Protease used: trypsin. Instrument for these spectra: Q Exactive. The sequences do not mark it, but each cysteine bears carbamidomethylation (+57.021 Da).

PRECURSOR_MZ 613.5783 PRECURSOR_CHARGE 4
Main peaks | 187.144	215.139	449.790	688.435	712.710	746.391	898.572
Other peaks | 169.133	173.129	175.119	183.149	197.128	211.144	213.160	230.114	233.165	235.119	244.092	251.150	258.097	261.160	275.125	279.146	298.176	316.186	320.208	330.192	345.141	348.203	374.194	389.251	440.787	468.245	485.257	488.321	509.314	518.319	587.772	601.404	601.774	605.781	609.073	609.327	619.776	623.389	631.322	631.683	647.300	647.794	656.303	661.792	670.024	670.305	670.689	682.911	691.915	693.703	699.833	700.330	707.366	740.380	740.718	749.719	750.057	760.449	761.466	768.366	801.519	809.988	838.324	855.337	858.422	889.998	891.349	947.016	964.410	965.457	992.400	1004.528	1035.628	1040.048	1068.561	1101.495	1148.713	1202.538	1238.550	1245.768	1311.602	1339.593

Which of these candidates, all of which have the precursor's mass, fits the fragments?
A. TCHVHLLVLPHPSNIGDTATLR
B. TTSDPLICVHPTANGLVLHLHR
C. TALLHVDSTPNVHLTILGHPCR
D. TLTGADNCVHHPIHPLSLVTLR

The answer is TLTGADNCVHHPIHPLSLVTLR, option D.

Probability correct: 0.99
Annotated peaks:
y1: 175.12
int. PI-CO: 183.15
a2: 187.14
b2-H2O: 197.13
int. PI: 211.14
int. LV: 213.16
b2: 215.14
int. TGA: 230.11
int. HP: 235.12
int. GAD: 244.09
int. IH: 251.15
int. HH: 275.13
b3-H2O: 298.18
b3: 316.19
int. TGAD: 345.14
int. HPI: 348.20
int. VHH: 374.19
y3: 389.25
y8-H2O^2: 440.79
y8^2: 449.79
y4: 488.32
y9-H2O^2: 509.31
y9^2: 518.32
y5: 601.40
prec-H2O^4: 609.07
prec-NH3^4: 609.33
y11^2: 623.39
y16^3: 631.68
y17^3: 670.02
y12-H2O^2: 682.91
y6: 688.44
y12^2: 691.92
y18^3: 693.70
b13-H2O^2: 699.83
b13-NH3^2: 700.33
y19^3: 712.71
y20^3: 746.39
y13^2: 760.45
b14-H2O^2: 768.37
y7: 801.52
y14^2: 809.99
y15^2: 890.00
y8: 898.57
y16^2: 947.02
y17^2: 1004.53
y9: 1035.63
y18^2: 1040.05
y19^2: 1068.56
y10: 1148.71
y11: 1245.77